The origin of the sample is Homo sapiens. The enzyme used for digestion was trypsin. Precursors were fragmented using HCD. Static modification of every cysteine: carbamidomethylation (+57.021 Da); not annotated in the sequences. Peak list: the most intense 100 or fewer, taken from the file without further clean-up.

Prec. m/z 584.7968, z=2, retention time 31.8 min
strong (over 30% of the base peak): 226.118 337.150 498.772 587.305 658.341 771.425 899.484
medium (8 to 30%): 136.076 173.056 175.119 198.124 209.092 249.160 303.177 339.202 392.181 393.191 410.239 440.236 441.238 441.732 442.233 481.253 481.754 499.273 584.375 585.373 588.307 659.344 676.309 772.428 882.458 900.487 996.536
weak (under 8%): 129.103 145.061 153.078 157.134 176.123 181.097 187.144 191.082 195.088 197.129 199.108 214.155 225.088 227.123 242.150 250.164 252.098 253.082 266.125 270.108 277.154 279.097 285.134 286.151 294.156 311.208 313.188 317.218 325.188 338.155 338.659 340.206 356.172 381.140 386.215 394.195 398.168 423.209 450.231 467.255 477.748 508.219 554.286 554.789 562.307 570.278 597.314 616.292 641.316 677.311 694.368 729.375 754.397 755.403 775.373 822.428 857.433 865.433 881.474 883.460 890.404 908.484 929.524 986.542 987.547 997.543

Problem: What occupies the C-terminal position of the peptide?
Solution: R, arginine.

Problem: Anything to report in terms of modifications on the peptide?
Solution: Yes, the peptide bears carbamylation on the N-terminus.

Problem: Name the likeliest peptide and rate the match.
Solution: [Carbamyl]-EPQLAFHQR
Estimated confidence: 0.99

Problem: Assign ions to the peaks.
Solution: 658.341 -> y5; 771.425 -> y6; 226.118 -> int PQ; 587.305 -> y4; 899.484 -> y7; 498.772 -> y8(2+); 772.428 -> y6+i; 440.236 -> y3; 659.344 -> y5+i; 441.732 -> y7-17(2+); 339.202 -> int PQL; 175.119 -> y1; 198.124 -> int PQ-28; 303.177 -> y2; 900.487 -> y7+i; 499.273 -> y8(2+)+i; 588.307 -> y4+i; 996.536 -> y8; 441.238 -> y3+i; 882.458 -> y7-17; 410.239 -> int PQLA; 442.233 -> y7-17(2+)+i; 173.056 -> b1; 381.140 -> b3-17; 641.316 -> y5-17; 883.460 -> y7-17+i; 423.209 -> y3-17; 294.156 -> y4(2+); 754.397 -> y6-17; 997.543 -> y8+i; 386.215 -> y6(2+); 214.155 -> int QL-28; 270.108 -> b2; 227.123 -> int PQ+i; 286.151 -> y2-17; 570.278 -> y4-17; 252.098 -> b2-18; 356.172 -> int AFH; 398.168 -> b3; 340.206 -> int PQL+i; 145.061 -> a1; 313.188 -> int QLA; 242.150 -> int QL; 176.123 -> y1+i; 694.368 -> int PQLAFH; 755.403 -> y6-17+i; 266.125 -> int HQ; 285.134 -> int FH

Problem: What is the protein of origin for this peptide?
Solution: 26S proteasome non-ATPase regulatory subunit 3 (PSMD3, O43242), residues 471 to 479.